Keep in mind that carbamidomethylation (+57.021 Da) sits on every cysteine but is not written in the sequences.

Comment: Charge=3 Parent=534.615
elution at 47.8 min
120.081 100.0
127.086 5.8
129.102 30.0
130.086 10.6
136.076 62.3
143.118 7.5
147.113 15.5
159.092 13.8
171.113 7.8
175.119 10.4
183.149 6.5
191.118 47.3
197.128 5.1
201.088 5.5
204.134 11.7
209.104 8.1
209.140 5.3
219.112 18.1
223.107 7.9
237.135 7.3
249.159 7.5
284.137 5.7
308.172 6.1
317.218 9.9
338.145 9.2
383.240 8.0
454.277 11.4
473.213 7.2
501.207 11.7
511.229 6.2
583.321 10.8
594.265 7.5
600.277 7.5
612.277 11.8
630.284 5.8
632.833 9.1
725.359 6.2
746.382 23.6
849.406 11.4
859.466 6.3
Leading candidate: TPWGSTIIYEAHVK
Confidence: high, 99%
Matched intensity: 45% | Bonds covered: 7 of 13 | Protein: Glycogen debranching enzyme (glgX, Q8X6X8) | Protein's organism: Escherichia coli | Measured neutral mass: 1600.823 Da | Order taken from the database: T1-T6, H12-V13
Labelled peaks: 129.102 (y1-H2O); 130.086 (y1-NH3); 136.076 (immonium Y); 147.113 (y1); 159.092 (immonium W); 171.113 (a2); 308.172 (AHV internal); 338.145 (EAH internal); 383.240 (y3); 454.277 (y4); 501.207 (YEAH internal); 511.229 (b5-H2O); 583.321 (y5); 612.277 (b6-H2O); 630.284 (b6); 725.359 (b7-H2O); 746.382 (y6); 859.466 (y7)

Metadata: The sample derives from Escherichia coli. The proteins underwent trypsin digestion. These are HCD spectra acquired on Q Exactive.